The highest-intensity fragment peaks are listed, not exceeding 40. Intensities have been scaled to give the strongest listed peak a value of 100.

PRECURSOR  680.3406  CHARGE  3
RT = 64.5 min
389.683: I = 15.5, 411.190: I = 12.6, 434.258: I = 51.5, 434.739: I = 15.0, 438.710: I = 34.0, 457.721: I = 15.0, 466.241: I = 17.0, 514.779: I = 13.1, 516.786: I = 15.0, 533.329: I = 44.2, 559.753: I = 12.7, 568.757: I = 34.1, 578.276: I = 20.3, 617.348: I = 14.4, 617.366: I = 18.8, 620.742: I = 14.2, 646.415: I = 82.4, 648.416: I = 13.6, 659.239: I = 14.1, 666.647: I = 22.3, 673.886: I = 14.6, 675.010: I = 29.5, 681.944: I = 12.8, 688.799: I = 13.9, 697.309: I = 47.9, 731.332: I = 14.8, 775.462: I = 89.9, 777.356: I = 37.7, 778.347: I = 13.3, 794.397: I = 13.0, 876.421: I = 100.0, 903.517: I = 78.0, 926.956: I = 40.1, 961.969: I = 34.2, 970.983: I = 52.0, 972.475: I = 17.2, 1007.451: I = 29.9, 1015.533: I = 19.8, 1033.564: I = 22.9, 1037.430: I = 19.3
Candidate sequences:
#1 VSGDRFDVMEQEIVLSSK: 0.99
Modified residues: none | Elemental formula: C87H143N23O31S | Calculated monoisotopic mass: 2038.0041 Da | Precursor error: -2.0 ppm | Matched intensity: 65% | Bonds covered: 9 of 17 | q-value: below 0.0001
Peak annotations: b8 = 876.42, y7 = 775.46, y6 = 646.42, y8 = 903.52, y4 = 434.26, b12++ = 697.31, y5 = 533.33, y16++ = 926.96, b7 = 777.36, y17-NH3++ = 961.97, b10++ = 568.76, b8++ = 438.71, b9 = 1007.45, y9-NH3 = 1015.53, y9++ = 516.79, b12-NH3++ = 688.80, b10-H2O++ = 559.75

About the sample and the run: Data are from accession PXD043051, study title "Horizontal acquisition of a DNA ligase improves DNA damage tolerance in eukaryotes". Sample source (organism): Adineta vaga. Experimental condition: material: whole animal soluble protein extract. Digest: trypsin. The experiment used timsTOF Pro as its mass spectrometer.